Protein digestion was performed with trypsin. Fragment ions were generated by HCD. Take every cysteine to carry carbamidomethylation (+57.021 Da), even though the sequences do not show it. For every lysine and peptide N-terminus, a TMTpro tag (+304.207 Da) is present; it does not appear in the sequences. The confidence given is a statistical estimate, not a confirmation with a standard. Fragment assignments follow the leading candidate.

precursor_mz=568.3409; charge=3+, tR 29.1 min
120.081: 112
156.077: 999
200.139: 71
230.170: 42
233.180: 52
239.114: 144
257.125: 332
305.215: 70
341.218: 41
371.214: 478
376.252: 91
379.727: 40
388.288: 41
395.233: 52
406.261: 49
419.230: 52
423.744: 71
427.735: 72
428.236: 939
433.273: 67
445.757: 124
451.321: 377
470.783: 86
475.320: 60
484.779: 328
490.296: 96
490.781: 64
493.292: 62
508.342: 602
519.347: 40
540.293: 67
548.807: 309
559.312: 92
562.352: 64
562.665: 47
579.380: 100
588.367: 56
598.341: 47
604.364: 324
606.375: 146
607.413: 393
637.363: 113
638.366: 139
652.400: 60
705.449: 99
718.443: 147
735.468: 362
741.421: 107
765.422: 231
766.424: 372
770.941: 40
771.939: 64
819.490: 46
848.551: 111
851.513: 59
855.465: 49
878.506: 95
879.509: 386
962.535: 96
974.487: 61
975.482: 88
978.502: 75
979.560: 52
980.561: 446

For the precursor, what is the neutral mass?
1702.001 Da, calculated as (m/z − 1.00728) × 3.

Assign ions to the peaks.
451.321 = y1 +K, 508.342 = y2 +G, 607.413 = y3 +V, 735.468 = y4 +Q, 848.551 = y5 +I, 376.252 = b1 +A, 475.320 = b2 +V, 604.364 = b3 +E, 741.421 = b4 +H, 371.214 = b4++, 855.465 = b5 +N, 428.236 = b5++, 484.779 = b6++ +I, 548.807 = b7++ +Q, 598.341 = b8++ +V, 718.443 = y4-NH3, 419.230 = b5-H2O++, 540.293 = b7-NH3++, 562.665 = prec-NH3+++, 341.218 = int. IQV, 305.215 = intact tag

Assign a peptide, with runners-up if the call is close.
AVEHNIQVGK, probability 0.99

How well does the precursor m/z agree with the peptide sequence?
Theoretical m/z = 568.3414, thus error = -0.8 ppm.

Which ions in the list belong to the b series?
b1, b2, b3, b4, b5, b6, b7 and b8.

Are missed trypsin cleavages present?
There are none.

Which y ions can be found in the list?
y1, y2, y3, y4 and y5.